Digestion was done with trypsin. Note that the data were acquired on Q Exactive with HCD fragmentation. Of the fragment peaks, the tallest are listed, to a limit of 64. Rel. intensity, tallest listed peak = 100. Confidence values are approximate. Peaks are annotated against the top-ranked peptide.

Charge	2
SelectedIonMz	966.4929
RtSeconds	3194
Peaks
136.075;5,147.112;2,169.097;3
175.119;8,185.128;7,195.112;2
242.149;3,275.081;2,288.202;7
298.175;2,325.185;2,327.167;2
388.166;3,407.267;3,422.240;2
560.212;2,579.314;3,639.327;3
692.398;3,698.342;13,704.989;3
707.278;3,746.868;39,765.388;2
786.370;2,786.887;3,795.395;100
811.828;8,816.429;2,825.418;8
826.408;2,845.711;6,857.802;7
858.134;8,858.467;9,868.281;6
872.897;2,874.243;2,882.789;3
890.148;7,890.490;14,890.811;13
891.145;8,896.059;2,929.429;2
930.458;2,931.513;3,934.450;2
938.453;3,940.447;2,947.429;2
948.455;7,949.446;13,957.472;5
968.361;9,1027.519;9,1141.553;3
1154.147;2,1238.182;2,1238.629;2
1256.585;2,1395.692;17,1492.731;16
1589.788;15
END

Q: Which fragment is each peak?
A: y1 175.119; y2 288.202; y7 825.418; y8 940.447; y13 1395.692; y13^2+ 698.342; y14 1492.731; y14^2+ 746.868; y15 1589.788; y15^2+ 795.395; b2 185.128; b3 242.149; y15-NH3^2+ 786.887; b4-H2O 325.185; b5-H2O 422.240; parent-H2O^2+ 957.472; internal PP 195.112; internal AGTP 327.167; imm. Y 136.075

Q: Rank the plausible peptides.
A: LAGTPPPGTTVDSYTGEIR
Probability: 99%

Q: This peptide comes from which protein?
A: Protocadherin-16 (DCHS1, Q96JQ0, Homo sapiens), residues 2003 to 2021; it is shared, with other genes numbering 1.

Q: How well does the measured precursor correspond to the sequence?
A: The calculated m/z is 966.4891, so the error is +3.9 ppm.

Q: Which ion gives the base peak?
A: Ion y15^2+ is the peak at m/z 795.395: the last 15 residues (PPPGTTVDSYTGEIR), charge 2+.

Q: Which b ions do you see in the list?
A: b2 and b3.